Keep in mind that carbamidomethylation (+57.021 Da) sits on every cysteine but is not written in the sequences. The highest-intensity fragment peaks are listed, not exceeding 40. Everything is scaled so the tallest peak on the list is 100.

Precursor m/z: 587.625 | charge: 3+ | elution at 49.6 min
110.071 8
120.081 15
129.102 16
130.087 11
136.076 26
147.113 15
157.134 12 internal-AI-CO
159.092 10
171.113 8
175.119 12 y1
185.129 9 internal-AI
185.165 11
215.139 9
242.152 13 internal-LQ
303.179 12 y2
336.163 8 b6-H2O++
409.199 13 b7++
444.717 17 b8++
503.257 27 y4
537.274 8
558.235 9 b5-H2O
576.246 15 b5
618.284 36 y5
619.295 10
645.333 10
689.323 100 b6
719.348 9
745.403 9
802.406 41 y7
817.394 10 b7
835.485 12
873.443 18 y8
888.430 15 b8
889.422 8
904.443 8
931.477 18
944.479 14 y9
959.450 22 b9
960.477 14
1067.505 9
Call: KQ[Deamidated]CASLQAAIADAEQR
Certainty: very likely
Alternative assignments: none
Theoretical neutral mass: 1759.8523 Da; Explained intensity: 62%; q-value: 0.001; Organism: Homo sapiens; Precursor neutral mass: 1759.853 Da

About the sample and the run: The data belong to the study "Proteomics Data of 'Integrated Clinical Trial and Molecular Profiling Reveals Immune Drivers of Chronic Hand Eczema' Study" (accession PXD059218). The sample analysed here came from Homo sapiens. Sample details: material: skin. The digestion used trypsin. Recorded with HCD fragmentation (instrument: Orbitrap Exploris 480).